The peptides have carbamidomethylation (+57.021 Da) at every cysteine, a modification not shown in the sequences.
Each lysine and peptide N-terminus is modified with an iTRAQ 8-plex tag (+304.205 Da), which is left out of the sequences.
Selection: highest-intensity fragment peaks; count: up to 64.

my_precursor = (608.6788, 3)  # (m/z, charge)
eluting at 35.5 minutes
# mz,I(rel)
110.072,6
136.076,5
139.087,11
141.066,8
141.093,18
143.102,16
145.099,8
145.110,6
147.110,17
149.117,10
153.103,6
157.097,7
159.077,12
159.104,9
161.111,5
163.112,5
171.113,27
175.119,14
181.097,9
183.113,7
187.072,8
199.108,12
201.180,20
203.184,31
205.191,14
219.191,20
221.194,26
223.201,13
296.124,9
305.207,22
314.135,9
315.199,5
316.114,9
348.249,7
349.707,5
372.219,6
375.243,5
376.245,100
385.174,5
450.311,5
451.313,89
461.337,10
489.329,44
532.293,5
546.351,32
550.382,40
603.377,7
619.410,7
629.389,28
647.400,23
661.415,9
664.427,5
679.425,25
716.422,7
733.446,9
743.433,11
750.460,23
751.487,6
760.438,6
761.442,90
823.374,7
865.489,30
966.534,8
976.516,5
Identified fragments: 451.31 is y(1), 550.38 is y(2), 679.43 is y(3), 750.46 is y(4), 865.49 is y(5), 966.53 is y(6), 532.29 is y(7)++, 376.25 is b(1), 489.33 is b(2), 546.35 is b(3), 647.40 is b(4), 761.44 is b(5), 661.42 is y(3)-H2O, 629.39 is b(4)-H2O, 743.43 is b(5)-H2O, 348.25 is a(1), 461.34 is a(2), 733.45 is a(5), 141.07 is int(GT-H2O), 159.08 is int(GT), 171.11 is int(LG), 181.10 is int(PT-H2O), 187.07 is int(N[Deamidated]A), 199.11 is int(PT), 316.11 is int(N[Deamidated]AE)
Putative IDs: {"ALGTNPTN[Deamidated]AEVK": 0.99}
PTMs: deamidation on N8; Chemical formula: C65[13C]14H134N20[15N]2O26; Monoisotopic mass: 1823.0250 Da; Mass error: -5.7 ppm; Backbone bonds with an ion: 11 of 11

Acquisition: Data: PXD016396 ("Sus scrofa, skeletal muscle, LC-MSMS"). Sample species: Sus scrofa domesticus. Sample conditions: run type: fraction series; strain: Duroc x Landrace x Large White crossbred; material: longissimus dorsi skeletal muscle; multiplexed diets: control (1.31% lysine), lysine deficiency (0.83% lysine), lysine rescue, pooled reference; fraction: 8. Digestion of the proteins employed trypsin. Mass spectrometer Orbitrap Fusion, fragmentation HCD.